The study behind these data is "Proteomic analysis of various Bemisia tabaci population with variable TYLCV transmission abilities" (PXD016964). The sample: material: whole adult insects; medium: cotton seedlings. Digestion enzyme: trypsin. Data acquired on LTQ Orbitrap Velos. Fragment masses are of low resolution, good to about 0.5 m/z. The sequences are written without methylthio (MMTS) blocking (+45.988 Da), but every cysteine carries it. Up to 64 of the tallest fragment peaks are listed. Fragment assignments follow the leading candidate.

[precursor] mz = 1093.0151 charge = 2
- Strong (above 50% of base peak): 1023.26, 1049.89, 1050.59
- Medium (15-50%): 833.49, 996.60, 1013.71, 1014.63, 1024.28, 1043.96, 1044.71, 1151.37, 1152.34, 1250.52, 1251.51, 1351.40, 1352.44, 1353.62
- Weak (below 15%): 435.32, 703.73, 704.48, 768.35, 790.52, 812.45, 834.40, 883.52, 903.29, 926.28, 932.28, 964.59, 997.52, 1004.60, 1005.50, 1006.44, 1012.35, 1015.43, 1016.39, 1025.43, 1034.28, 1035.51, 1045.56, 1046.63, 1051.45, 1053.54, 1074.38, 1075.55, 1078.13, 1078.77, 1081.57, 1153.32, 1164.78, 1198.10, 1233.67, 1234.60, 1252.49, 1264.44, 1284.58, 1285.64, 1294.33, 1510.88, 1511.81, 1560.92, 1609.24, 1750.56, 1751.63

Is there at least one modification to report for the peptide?
The answer is no.

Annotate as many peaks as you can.
- 1023.26: y(9)
- 1151.37: y(10)
- 833.49: y(16)++
- 1024.28: y(9) isotope
- 1351.40: y(12)
- 1152.34: y(10) isotope
- 1352.44: y(12) isotope
- 1750.56: b(18)
- 1264.44: y(11)
- 926.28: y(8)
- 903.29: b(10)-H2O
- 964.59: y(18)++
- 768.35: y(6)
- 1751.63: b(18) isotope
- 1034.28: b(11)

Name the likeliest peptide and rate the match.
GVTFDSGGISIKPSASMDEMR
Confidence: 99%

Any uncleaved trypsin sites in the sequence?
None were missed.

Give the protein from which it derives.
Cytosol aminopeptidase (BEMITA_LOCUS13471, A0A9P0AMW6), residues 280 to 300.